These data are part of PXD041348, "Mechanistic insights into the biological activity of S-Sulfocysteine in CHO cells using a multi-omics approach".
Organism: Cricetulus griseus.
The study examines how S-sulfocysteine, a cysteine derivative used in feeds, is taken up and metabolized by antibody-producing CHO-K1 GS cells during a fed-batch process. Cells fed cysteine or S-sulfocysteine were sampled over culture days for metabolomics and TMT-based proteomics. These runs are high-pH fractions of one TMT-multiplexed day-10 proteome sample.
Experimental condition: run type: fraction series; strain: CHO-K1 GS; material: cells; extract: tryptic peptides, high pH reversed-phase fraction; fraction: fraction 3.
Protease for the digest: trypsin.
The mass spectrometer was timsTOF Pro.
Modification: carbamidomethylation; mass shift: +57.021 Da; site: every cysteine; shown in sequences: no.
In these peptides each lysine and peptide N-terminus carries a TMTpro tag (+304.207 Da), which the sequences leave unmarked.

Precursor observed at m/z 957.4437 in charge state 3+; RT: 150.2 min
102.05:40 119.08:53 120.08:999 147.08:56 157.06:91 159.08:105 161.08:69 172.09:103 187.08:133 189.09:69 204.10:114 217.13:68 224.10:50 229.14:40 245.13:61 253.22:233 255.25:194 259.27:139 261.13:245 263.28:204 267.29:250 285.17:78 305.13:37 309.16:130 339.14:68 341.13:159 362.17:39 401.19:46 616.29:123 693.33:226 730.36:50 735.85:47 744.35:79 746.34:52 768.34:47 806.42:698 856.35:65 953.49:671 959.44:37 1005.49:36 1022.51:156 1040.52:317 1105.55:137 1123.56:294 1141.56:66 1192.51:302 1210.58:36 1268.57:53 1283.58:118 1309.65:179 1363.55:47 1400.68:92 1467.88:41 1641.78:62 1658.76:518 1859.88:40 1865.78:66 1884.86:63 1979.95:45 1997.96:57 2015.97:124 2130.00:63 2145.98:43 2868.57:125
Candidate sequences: {"GSDELFSTCVSNGPFIMSSSTSAAN": "90%"}
Elemental formula: C114[13C]7H189N29[15N]2O45S2; Calculated monoisotopic mass: 2869.3071 Da; Precursor mass error: +0.8 ppm; Bonds covered: 10 of 24; Measured neutral mass: 2869.309 Da; Specificity: one end was not made by the enzyme
Fragment annotation: 204.10 y2; 362.17 y4; 693.33 b4; 806.42 b5; 953.49 b6; 1040.52 b7; 1141.56 b8; 1400.68 b10; 1658.76 b13; 2015.97 b16; 1022.51 b7-H2O; 1123.56 b8-H2O; 1283.58 b9-H2O; 1884.86 b15-H2O; 1997.96 b16-H2O; 2130.00 b17-NH3; 245.13 int IM; 102.05 imm. E; 120.08 imm. F